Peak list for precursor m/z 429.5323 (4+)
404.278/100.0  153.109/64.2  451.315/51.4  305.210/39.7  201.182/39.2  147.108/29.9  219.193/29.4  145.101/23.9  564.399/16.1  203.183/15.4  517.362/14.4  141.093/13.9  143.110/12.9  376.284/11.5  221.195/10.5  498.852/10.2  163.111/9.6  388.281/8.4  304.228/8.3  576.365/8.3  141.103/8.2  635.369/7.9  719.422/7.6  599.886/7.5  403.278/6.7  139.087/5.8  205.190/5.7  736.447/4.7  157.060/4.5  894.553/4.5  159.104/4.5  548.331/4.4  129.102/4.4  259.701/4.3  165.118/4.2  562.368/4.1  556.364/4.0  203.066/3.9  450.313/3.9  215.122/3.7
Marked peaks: 451.315 is y1+, 564.399 is y2+, 498.852 is y3++, 556.364 is y4++, 599.886 is y5++, 404.278 is b1+, 517.362 is b2+, 719.422 is b4+, 576.365 is b5++, 376.284 is a1+, 305.210 is cleaved tag
Proposed peptides:
#1 (+304.21)-VLSDK(+304.21)LK(+304.21) 0.99
Modifications: an iTRAQ 8-plex tag on the N-terminus, an iTRAQ 8-plex tag on K5 and an iTRAQ 8-plex tag on K7
Formula: C57[13C]21H139N18[15N]3O20
Calculated mass: 1714.1121 Da
Share of listed intensity explained: 44%
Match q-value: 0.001

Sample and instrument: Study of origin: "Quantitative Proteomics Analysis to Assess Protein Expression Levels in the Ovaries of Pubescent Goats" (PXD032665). The sample was obtained from Capra hircus. Sample details: strain: Anhui white goat; material: ovary; itraq mix: prepubertal and pubertal ovaries. The protease here was trypsin. Instrument for these spectra: Q Exactive HF.